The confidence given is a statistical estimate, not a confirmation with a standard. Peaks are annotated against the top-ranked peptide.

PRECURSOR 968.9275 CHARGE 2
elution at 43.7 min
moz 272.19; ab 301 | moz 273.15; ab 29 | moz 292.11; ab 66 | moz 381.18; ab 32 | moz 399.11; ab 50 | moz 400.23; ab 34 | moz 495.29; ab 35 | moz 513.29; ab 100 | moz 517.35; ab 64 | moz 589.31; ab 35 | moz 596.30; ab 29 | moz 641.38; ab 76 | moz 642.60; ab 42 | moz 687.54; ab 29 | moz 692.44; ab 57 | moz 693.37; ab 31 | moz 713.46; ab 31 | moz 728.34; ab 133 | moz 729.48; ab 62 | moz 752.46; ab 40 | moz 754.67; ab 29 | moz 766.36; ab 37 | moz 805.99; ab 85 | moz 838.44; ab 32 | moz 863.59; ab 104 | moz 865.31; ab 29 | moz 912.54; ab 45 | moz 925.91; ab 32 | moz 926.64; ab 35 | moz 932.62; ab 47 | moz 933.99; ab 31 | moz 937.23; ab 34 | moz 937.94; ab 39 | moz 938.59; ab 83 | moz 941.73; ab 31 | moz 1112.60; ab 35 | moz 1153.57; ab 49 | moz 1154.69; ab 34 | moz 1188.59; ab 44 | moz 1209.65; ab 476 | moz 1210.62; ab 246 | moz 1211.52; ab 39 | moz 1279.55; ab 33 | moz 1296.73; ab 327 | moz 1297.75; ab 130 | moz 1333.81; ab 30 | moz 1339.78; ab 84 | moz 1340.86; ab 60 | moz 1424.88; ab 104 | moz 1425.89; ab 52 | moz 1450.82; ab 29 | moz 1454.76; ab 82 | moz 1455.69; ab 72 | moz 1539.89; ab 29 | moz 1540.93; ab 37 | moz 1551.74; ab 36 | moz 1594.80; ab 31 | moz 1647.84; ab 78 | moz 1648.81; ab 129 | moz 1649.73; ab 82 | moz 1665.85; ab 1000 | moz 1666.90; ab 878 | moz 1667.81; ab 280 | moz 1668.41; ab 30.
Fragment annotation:
* 272.19 = y2
* 589.31 = y5
* 752.46 = y6
* 926.64 = y7
* 1112.60 = y8
* 1209.65 = y9
* 1296.73 = y10
* 1424.88 = y11
* 1539.89 = y12
* 805.99 = y13++
* 863.59 = y14++
* 513.29 = b5
* 641.38 = b6
* 728.34 = b7
* 1665.85 = b14
* 1279.55 = y10-NH3
* 381.18 = b4-NH3
* 495.29 = b5-H2O
* 1647.84 = b14-H2O
* 1648.81 = b14-NH3
* 729.48 = b7 isotope
* 1210.62 = y9 isotope
* 1297.75 = y10 isotope
* 1425.89 = y11 isotope
* 1649.73 = b14-NH3 isotope
* 1666.90 = b14 isotope
Putative IDs:
- NPDADKSPWC[Propionamide]YTTDPR [90%]
Formula: C83H121N23O29S; Calculated monoisotopic mass: 1935.8421 Da; Share of listed intensity explained: 71%; Organism: Ovis aries; Observed mass: 1935.840 Da

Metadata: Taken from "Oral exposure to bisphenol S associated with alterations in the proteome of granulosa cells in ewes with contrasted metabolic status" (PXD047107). Species sampled: Ovis aries. The study examines how chronic oral bisphenol S exposure (0 or 50 µg/kg/day) affects the granulosa cell proteome of ewes on restricted or well-fed diets, in a 2x2 design with 4 pooled biological replicates per group. Experimental condition: strain: Ile-de-France; material: granulosa cells from preovulatory follicles; fraction: gel band 1. Digestion was done with trypsin. Measured on LTQ Orbitrap Velos. Expect fragment mass errors of up to 0.5 m/z.